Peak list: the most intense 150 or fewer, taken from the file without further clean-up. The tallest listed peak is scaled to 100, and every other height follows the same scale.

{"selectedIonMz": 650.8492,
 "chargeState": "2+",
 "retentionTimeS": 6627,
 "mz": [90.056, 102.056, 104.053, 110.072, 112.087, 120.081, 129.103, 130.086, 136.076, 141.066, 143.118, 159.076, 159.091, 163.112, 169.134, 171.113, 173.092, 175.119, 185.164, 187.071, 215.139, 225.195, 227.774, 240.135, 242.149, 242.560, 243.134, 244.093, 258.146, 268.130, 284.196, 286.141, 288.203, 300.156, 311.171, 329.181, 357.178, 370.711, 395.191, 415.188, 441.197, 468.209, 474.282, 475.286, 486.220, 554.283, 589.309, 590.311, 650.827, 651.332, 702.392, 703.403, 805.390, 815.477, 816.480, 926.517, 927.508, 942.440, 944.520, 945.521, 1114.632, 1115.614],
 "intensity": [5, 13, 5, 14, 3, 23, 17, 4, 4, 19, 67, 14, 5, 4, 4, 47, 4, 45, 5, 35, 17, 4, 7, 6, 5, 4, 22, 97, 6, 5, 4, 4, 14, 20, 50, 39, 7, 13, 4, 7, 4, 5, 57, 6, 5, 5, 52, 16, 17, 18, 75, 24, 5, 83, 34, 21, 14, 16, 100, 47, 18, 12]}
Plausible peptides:
1. ADGLELLDWLR (99%)
Chemical formula: C59H93N15O18
Calculated mass: 1299.6823 Da
Share of listed intensity explained: 74%
Protein match: Amidohydrolase domain protein (MXAN_5705, Q1D0I0)
Location: 75-85
Precursor neutral mass: 1299.684 Da
Ions assigned: 102.056 = Imm-E; 112.087 = Imm-R-NH3; 143.118 = internal GL-CO; 159.076 = a2; 159.091 = Imm-W; 171.113 = internal GL; 175.119 = y1; 187.071 = b2; 215.139 = internal LE-CO; 243.134 = internal LE; 244.093 = b3; 286.141 = internal DGL; 288.203 = y2; 300.156 = internal GLE; 329.181 = a4; 357.178 = b4; 468.209 = b5-H2O; 474.282 = y3; 475.286 = y3 iso1; 486.220 = b5; 589.309 = y4; 590.311 = y4 iso1; 702.392 = y5; 815.477 = y6; 816.480 = y6 iso1; 926.517 = y7-H2O; 944.520 = y7; 945.521 = y7 iso1; 1114.632 = y9

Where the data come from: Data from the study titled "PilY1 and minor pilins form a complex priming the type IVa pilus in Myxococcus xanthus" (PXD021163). Species sampled: Myxococcus xanthus DK 1622. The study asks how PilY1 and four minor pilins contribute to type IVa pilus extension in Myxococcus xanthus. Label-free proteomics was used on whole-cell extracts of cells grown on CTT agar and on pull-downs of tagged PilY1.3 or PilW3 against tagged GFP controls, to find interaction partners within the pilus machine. Recorded for this sample: strain: DK1622 derivative. Protein digestion was performed with trypsin. Note that the instrument was Q Exactive.